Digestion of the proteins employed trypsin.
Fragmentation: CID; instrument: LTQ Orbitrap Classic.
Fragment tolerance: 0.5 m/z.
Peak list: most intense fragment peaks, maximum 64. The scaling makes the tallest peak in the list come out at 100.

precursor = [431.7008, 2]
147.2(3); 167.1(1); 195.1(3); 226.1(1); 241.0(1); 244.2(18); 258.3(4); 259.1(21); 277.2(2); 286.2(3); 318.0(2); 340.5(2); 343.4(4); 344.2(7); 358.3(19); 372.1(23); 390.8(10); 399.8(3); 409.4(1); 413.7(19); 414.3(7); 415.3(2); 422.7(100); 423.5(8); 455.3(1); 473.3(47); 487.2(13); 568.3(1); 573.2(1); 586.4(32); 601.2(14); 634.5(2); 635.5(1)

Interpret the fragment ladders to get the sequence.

The precursor is at m/z 431.7008, its charge is 2+, and its neutral mass is 861.387 Da.

y series, read from the C-terminus, beginning at water plus a proton (19.018):
y1 147.2: +128.2 = K/Q
y2 244.2: +97.0 = P
y3 358.3: +114.1 = N
y4 473.3: +115.0 = D
y5 586.4: +113.1 = L/I
From the final y ion to the whole peptide (MH+): 276.0 = a gap, perhaps E + F, or E + M(+15.99), or L/I + Y

Result: <276.0>LDNP(K/Q), incomplete where a mass is shown. Mass does not tell L from I, so L stands for either.

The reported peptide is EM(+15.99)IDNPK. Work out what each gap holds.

EM(+15.99) weighs 276.078, for the gap of 276.0.
Total: 861.390 Da calculated, 861.387 Da from the precursor.

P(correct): 99%
Identified fragments:
mz,ion
147.2,y1
244.2,y2
358.3,y3
473.3,y4
586.4,y5
259.1,b2-H2O
372.1,b3-H2O
487.2,b4-H2O
601.2,b5-H2O
422.7,prec-H2O++